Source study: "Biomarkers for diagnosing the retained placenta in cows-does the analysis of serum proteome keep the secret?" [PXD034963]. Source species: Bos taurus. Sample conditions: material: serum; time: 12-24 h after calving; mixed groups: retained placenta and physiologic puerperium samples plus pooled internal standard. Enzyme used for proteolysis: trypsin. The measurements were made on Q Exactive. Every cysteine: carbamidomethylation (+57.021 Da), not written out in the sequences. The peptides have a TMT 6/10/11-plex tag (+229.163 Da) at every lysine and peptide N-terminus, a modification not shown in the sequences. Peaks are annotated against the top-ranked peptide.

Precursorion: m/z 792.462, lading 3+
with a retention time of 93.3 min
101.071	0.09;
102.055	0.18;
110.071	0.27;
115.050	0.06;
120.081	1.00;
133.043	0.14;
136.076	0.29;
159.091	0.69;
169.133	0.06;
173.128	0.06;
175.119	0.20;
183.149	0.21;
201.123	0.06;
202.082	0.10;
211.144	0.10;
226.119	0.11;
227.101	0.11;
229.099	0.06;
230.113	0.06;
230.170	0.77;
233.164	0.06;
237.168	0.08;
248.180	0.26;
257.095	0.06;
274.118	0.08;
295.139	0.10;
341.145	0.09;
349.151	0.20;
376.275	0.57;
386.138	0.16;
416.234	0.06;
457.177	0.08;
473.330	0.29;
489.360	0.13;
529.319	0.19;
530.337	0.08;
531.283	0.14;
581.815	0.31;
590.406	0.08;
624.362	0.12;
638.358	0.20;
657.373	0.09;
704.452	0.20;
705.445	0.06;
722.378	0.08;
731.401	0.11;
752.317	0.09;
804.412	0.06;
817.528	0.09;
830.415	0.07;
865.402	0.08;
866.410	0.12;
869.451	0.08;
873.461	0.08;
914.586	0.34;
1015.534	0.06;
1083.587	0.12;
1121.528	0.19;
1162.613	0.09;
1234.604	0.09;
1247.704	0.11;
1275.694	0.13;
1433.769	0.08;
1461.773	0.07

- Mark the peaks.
  376.275 (y1 +K), 489.360 (y2 +L), 590.406 (y3 +T), 704.452 (y4 +N), 817.528 (y5 +I), 914.586 (y6 +P), 1162.613 (b8), 581.815 (b8^2+), 1275.694 (b9 +L), 638.358 (b9^2+), 1461.773 (b10 +W), 731.401 (b10^2+), 873.461 (b5-18), 722.378 (b10-18^2+), 1247.704 (a9), 120.081 (immonium F), 133.043 (immonium C(cam)), 159.091 (immonium W), 230.170 (cleaved tag)

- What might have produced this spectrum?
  {"RFTCPLTGLWPINTLK": 0.99}

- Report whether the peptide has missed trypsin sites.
  The peptide has 1, after R1.